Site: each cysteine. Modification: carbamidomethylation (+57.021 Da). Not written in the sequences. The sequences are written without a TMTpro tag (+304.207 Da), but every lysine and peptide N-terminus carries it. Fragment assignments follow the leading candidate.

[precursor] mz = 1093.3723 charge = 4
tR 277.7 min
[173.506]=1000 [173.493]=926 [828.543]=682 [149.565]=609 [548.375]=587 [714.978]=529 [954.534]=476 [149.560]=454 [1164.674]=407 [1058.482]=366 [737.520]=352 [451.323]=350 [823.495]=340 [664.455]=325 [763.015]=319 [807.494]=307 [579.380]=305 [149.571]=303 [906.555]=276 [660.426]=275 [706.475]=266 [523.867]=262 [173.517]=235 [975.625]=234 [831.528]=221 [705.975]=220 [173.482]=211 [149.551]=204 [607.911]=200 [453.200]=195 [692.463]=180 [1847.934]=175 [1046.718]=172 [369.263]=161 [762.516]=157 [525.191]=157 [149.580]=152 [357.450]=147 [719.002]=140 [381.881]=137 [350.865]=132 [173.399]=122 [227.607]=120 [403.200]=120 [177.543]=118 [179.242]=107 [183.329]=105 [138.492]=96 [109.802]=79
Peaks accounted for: y1 +K at 451.32, y2 +Q at 579.38, y3 +L at 692.46, y4 +D at 807.49, y5 +V at 906.56, b1 +K at 737.52, b1²⁺ at 369.26, b4 +PVL at 1046.72, b4²⁺ at 523.87, b6²⁺ +PA at 607.91, b7²⁺ +L at 664.46, b8²⁺ +T at 714.98, b10²⁺ +IN at 828.54, b8-H2O²⁺ at 705.98, b9-H2O²⁺ at 762.52, b13-NH3²⁺ at 975.63, b8-H2O²⁺ isotope at 706.48
Likeliest peptide: KPVLPALTINPTIAEGPSPTSEGASEANLVDLQK (fairly high, 90%)
Modifications: only the fixed ones; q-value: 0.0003; Protein's organism: Mus musculus; Residues whose order the peaks leave open: P2-L4, P5-A6, I9-N10, P11-L29

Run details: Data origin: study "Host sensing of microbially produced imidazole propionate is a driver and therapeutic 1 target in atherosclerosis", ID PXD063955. Species sampled: Mus musculus. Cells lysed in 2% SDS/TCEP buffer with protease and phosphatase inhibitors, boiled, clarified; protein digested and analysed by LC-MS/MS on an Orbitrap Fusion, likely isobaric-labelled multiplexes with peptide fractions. Digestion enzyme: trypsin. Instrument used: Orbitrap Fusion. Fragmentation used: HCD.